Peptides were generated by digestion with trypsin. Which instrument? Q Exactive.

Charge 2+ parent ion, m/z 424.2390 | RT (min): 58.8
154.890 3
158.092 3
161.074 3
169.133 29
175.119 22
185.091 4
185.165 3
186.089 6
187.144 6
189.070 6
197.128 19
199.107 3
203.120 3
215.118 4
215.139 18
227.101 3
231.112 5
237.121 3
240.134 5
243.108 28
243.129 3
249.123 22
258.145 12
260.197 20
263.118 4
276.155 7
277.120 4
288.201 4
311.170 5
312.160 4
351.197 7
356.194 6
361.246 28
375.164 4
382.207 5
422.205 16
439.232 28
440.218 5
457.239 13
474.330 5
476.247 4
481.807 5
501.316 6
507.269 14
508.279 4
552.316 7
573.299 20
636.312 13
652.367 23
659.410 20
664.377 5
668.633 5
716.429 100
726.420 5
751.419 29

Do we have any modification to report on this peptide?
No modification to report.

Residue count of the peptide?
The peptide is 8 residues long.

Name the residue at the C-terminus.
Lysine, symbol K.

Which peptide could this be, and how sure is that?
MGGQLTIK
Confidence: 0.99

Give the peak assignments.
y2 at 260.20, y3 at 361.25, y4 at 474.33, y6 at 659.41, y7 at 716.43, b2 at 189.07, a2 at 161.07, int(GGQ) at 243.11, int(GGQL) at 356.19

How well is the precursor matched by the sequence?
Theoretical m/z 424.2389; mass error +0.1 ppm.

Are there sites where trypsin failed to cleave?
No.

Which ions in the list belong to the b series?
b2.

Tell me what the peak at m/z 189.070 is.
Ion b2 is the peak at m/z 189.070: the first 2 residues (MG), charge 1+.